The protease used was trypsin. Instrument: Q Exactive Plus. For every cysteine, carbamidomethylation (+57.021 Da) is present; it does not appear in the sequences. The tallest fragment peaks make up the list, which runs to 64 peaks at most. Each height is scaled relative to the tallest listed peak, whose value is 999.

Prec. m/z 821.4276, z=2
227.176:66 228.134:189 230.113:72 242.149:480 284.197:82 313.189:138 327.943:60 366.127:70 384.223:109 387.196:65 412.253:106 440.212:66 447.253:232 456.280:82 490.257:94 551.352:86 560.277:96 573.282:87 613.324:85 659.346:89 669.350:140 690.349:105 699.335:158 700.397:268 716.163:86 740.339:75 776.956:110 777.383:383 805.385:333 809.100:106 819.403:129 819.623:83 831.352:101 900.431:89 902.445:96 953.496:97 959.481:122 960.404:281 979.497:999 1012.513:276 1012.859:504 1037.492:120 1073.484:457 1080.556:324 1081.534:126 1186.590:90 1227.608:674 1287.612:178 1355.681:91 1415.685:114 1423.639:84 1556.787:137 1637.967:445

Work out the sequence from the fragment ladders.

Precursor m/z 821.4276 at 2+ works out to 1640.841 Da neutral mass.

Reading the y ions from the C-terminus, with water plus a proton (19.018) as the start:
y 387.196: +368.178 = an unresolved gap
y 573.282: +186.086 = W
y 831.352: +258.070 = maybe E + E
y 960.404: +129.052 = E
y 1073.484: +113.080 = L/I
y 1287.612: +214.128 = possibly L/I + T (order not shown)
y 1415.685: +128.073 = Q
What remains between the final y ion and the whole peptide (MH+)? 226.16 = maybe L/I + L/I

b ladder from the N-terminus, baseline proton = 1.007:
b2 227.176: +226.169 = maybe L/I + L/I
b4 456.280: +229.104 = possibly Q + T (order not shown)

The complement of y 1287.612 lies 101.04 from b 456.280: T
The complement of y 1073.484 lies 113.09 from b 456.280: L/I

These steps get as far as {226.169}QTLLE{258.070}W{368.178}, leaving the gaps open. Any L could be I.

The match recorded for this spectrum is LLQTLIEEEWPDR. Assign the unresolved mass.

Gap 226.169 -> LL (226.168)
Gap 258.070 -> EE (258.085)
Gap 368.178 -> PDR (368.181)
Calculated mass 1640.841 Da; observed 1640.841 Da.

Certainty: confident
Explained peaks:
- 227.176: b(2)
- 387.196: y(3)
- 456.280: b(4)
- 551.352: b(5)-H2O
- 573.282: y(4)
- 699.335: y(11)-H2O++
- 831.352: y(6)
- 960.404: y(7)
- 1073.484: y(8)
- 1186.590: y(9)
- 1287.612: y(10)
- 1415.685: y(11)